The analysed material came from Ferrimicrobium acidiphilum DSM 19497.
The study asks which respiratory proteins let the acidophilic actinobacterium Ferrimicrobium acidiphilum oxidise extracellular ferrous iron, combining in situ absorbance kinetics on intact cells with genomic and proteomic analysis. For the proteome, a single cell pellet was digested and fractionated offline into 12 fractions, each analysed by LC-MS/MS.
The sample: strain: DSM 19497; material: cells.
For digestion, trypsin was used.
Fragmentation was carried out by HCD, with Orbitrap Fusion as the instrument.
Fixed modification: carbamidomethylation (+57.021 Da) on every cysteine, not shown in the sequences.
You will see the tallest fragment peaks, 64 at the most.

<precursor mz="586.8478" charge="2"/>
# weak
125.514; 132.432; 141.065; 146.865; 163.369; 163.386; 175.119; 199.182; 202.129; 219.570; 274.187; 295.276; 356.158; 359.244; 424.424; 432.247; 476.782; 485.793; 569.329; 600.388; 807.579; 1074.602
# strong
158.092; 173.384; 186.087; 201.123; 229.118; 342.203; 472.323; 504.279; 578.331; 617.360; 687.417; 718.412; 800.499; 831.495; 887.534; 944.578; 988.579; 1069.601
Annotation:
175.12: y1 +R
274.19: y2 +V
504.28: y4 +TE
617.36: y5 +I
718.41: y6 +T
831.50: y7 +L
944.58: y8 +L
229.12: b2 +VE
342.20: b3 +L
158.09: y1-NH3
201.12: a2
578.33: precursor-NH3++
202.13: a2 isotope
Match: VELLTITEVR, very high
Elemental formula: C52H93N13O17 | Calculated mass: 1171.6812 Da | Precursor mass error: -0.2 ppm | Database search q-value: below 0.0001 | From protein: Ribosome-binding factor A (rbfA, A0A0D8FWD9) | Position in protein: 37-46 | Organism: Ferrimicrobium acidiphilum | Measured neutral mass: 1171.681 Da | Stretches of unproven order: V1-E2, T7-E8
Likely also present: NATSLSQLALR (2+, m/z 587.33): b2 186.09, y3 359.24, y4 472.32, y5 600.39, y6 687.42, y7 800.50, y8 887.53, y9 988.58